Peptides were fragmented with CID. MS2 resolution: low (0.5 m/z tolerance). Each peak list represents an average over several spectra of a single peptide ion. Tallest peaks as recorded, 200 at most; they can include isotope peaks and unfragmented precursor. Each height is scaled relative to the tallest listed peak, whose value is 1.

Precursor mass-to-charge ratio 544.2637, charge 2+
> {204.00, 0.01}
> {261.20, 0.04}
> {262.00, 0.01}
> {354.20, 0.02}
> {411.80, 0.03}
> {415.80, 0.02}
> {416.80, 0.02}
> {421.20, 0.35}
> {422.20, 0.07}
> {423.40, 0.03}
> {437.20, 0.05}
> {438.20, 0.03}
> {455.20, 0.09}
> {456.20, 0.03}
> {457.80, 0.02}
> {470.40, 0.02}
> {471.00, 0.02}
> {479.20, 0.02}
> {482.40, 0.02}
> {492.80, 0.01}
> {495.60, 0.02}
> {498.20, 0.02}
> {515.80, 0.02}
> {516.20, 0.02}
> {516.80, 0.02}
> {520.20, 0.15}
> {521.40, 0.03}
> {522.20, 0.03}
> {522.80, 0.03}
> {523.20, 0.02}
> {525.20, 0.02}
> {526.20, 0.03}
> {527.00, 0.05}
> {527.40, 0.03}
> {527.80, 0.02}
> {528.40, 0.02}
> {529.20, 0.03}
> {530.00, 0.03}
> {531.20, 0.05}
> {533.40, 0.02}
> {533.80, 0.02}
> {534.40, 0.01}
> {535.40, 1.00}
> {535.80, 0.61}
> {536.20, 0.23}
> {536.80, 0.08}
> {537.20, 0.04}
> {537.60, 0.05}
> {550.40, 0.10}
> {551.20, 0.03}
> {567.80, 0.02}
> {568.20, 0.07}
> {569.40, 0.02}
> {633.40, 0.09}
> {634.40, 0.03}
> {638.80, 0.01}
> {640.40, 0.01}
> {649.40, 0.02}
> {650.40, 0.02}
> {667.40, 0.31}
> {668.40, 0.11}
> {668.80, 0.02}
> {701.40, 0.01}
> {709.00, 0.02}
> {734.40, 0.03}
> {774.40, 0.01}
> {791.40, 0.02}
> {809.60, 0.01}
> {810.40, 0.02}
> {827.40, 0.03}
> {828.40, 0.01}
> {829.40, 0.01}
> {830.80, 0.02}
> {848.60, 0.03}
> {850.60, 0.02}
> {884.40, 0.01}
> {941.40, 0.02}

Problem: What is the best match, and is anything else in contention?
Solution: Q[Gln->pyro-Glu]QGGTLVC[Carbamidomethyl]GGK
Certainty: very strong, 99%
Other contenders: nothing close

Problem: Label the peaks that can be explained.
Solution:
y3: 261.20
y4: 421.20
y5: 520.20
y6: 633.40
y7: 734.40
y8: 791.40
b4: 354.20
b5: 455.20
b6: 568.20
b7: 667.40
b8: 827.40
b5-H2O: 437.20
b6-H2O: 550.40
b7-H2O: 649.40
b7-NH3: 650.40
b8-NH3: 810.40
parent-H2O++: 535.40
y4 M+1: 422.20
b5 M+1: 456.20
y6 M+1: 634.40
b7 M+1: 668.40
b8 M+1: 828.40

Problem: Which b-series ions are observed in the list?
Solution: b4, b5, b6, b7 and b8.